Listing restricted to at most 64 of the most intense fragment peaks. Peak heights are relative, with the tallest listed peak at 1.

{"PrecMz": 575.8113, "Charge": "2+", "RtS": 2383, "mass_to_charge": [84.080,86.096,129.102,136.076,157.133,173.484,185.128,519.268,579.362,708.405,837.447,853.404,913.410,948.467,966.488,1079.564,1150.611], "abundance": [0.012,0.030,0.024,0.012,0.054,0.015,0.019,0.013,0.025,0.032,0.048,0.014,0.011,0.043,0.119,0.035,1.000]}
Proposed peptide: ALEEEYKRL
Probability: 99%
PTMs: none; Molecular formula: C51H83N13O17; Monoisotopic mass: 1149.6030 Da; Error: +4.4 ppm; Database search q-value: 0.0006
Peak assignments:
579.362  y4
708.405  y5
837.447  y6
966.488  y7
1079.564  y8
185.128  b2
157.133  a2
1150.611  precursor
84.080  imm(K-NH3)
86.096  imm(L/I)
136.076  imm(Y)

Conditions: The sample was obtained from Homo sapiens. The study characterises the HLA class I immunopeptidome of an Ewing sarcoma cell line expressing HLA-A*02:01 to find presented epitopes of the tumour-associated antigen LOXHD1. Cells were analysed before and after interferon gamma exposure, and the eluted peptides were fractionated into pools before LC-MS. Sample conditions: run type: fraction series; strain: SK-N-MC expressing HLA-A*02:01; material: cells; health: Ewing sarcoma; treatment: untreated; extract: HLA class I peptides (bb7.2 immunoprecipitation); fraction: 6. The peptides went into the measurement without being digested by a protease. Tandem mass spectra were obtained on Orbitrap Fusion.